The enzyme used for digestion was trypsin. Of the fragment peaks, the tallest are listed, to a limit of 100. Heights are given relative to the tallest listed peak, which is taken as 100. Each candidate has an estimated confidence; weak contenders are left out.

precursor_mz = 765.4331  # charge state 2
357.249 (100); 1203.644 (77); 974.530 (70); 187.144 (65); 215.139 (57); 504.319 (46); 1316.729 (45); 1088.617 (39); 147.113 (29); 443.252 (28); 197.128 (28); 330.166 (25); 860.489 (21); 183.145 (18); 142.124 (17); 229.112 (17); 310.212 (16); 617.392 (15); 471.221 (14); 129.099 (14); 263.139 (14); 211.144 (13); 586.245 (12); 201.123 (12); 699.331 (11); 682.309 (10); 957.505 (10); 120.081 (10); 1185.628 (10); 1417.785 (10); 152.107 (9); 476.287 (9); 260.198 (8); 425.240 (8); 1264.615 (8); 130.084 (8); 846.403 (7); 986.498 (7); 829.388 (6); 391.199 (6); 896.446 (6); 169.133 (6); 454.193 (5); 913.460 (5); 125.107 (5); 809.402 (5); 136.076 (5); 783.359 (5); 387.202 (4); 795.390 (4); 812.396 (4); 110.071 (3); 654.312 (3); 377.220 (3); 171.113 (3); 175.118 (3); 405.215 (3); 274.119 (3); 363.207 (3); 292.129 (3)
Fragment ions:
mz,ion
147.113,y1 +K
260.198,y2 +I
357.249,y3 +P
504.319,y4 +F
617.392,y5 +L
860.489,y7 +NE
974.530,y8 +N
215.139,b2 +LT
443.252,b4 +LD
913.460,b8
130.084,y1-17
957.505,y8-17
1185.628,y10-17
197.128,b2-18
310.212,b3-18
425.240,b4-18
896.446,b8-17
187.144,a2
211.144,internal-PI
330.166,internal-TLD
471.221,internal-INNE
120.081,imm(F)
Best match: LTLDINNELFPIK (99%)
Molecular formula: C71H116N16O21
Monoisotopic mass: 1528.8501 Da
Cleavages seen: 9 of 12
Measured neutral mass: 1528.852 Da